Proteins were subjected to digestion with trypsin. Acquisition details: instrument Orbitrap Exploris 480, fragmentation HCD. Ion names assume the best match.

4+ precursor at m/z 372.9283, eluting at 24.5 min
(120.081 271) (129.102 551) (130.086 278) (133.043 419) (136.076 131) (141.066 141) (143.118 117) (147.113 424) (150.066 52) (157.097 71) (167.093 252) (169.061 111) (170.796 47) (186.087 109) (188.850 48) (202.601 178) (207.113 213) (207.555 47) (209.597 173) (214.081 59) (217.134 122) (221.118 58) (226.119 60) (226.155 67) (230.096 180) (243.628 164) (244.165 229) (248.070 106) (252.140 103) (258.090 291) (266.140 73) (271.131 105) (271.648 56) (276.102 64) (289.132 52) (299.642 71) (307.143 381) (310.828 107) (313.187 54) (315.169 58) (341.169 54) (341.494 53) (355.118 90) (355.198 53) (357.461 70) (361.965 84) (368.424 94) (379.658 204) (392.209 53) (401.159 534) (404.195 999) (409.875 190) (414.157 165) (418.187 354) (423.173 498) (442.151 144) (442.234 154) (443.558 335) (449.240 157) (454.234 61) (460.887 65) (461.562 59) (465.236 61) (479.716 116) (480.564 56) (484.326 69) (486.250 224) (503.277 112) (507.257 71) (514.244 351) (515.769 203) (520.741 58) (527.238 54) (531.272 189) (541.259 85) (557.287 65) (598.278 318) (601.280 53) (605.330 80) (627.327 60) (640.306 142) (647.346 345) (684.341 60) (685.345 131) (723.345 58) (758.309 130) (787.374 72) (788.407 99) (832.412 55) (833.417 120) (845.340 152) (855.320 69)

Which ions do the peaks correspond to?
147.113: y1 +K, 307.143: y2 +C[+57.0215], 404.195: y3 +P, 202.601: y3++, 541.259: y4 +H, 271.131: y4++, 598.278: y5 +G, 299.642: y5++, 758.309: y6 +C[+57.0215], 379.658: y6++, 845.340: y7 +S, 423.173: y7++, 479.716: y8++ +L, 409.875: y10+++ +RI, 443.558: y11+++ +T, 418.187: b3 +C[+57.0215]TR, 209.597: b3++, 531.272: b4 +I, 266.140: b4++, 129.102: y1-H2O, 130.086: y1-NH3, 289.132: y2-H2O, 401.159: b3-NH3, 514.244: b4-NH3, 627.327: b5-NH3, 133.043: a1, 503.277: a4, 368.424: parent-H2O++++, 230.096: internal PC[+57.0215]-CO, 248.070: internal SC[+57.0215], 258.090: internal PC[+57.0215], 355.118: internal C[+57.0215]GH, 442.151: internal SC[+57.0215]GH, 484.326: internal TRIL

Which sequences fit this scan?
C[+57.0215]TRILSC[+57.0215]GHPC[+57.0215]K
Posterior probability: 99%

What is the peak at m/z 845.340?
m/z 845.340 is labelled y7, which refers to the last 7 residues (SCGHPCK), charge 1+.

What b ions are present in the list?
b3 and b4.

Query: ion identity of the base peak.
mz=404.195; ion=y3; description=the last 3 residues (PCK), charge 1+

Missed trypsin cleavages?
1, C-terminal to R3.